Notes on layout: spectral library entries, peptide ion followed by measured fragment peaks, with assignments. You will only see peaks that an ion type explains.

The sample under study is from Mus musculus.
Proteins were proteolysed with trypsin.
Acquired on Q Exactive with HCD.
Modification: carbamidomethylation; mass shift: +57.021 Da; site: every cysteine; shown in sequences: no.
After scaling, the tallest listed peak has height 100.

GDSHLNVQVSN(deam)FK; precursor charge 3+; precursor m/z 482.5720
101.0713	30	imm(Q)
110.0715	29	imm(H)
120.0810	40	imm(F)
129.1023	47	y1-H2O
130.0862	25	y1-NH3
145.0608	6	a2
147.1127	46	y1
173.0557	9	b2
200.1395	7	internal LN-CO
203.0653	7	internal DS
225.0979	18	internal SH
228.1343	13	internal LN
276.1708	10	y2-H2O
284.1243	9	internal VSN(deam)-H2O
294.1809	100	y2
302.1340	14	internal VSN(deam)
304.1280	5	b6-NH3++
338.1807	7	internal SHL
353.1844	7	y6-H2O++
353.6583	9	b7-NH3++
362.1745	15	b7++
369.1497	9	a4
397.1465	15	b4
409.2100	14	y3
452.2259	12	internal SHLN
496.2394	56	y4
510.2301	23	b5
595.3087	62	y5
606.2656	5	b6-H2O
607.2463	13	b6-NH3
624.2759	65	b6
705.3563	7	y6-H2O
706.3392	36	y6-NH3
723.3496	34	precursor++
851.3995	8	b8
Probability correct: 0.99